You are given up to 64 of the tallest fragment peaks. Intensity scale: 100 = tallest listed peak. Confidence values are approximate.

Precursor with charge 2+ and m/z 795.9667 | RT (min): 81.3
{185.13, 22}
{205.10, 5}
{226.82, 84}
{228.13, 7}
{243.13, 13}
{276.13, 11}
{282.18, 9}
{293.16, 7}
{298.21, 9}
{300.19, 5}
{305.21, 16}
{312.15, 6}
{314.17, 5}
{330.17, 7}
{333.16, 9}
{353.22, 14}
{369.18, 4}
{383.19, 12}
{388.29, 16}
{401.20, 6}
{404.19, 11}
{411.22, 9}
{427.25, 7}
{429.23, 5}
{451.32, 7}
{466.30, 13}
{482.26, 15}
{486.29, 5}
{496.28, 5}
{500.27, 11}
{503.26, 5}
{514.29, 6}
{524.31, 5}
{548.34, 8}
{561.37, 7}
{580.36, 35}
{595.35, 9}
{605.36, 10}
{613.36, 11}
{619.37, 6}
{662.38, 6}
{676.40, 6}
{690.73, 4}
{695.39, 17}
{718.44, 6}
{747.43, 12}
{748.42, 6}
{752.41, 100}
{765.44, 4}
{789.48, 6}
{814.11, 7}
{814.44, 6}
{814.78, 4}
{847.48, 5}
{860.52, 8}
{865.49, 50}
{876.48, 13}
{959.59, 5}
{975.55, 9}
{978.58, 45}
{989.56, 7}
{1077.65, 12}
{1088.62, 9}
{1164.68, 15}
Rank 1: IALESVLLGDK(+304.21)E
Estimated probability: 0.99
Runners-up: nothing close
Modifications: a TMTpro tag on K11
Calculated mass: 1589.9201 Da
Matched intensity: 55%
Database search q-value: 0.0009
Precursor neutral mass: 1589.919 Da
Stretches of unproven order: I1-A2, K11-E12
Annotated peaks: 580.36 y(2); 695.39 y(3); 752.41 y(4); 865.49 y(5); 978.58 y(6); 1077.65 y(7); 1164.68 y(8); 185.13 b(2); 298.21 b(3); 427.25 b(4); 514.29 b(5); 613.36 b(6); 847.48 y(5)-H2O; 496.28 b(5)-H2O; 595.35 b(6)-H2O; 486.29 a(5); 243.13 int LE; 282.18 int SVL-H2O; 300.19 int SVL; 312.15 int LES-H2O; 314.17 int ALE; 330.17 int LES; 401.20 int ALES; 429.23 int LESV; 548.34 int DK(+304.21); 605.36 int GDK(+304.21); 718.44 int LGDK(+304.21); 305.21 intact tag

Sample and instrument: The digest was prepared with trypsin. Measured on Orbitrap Fusion Lumos.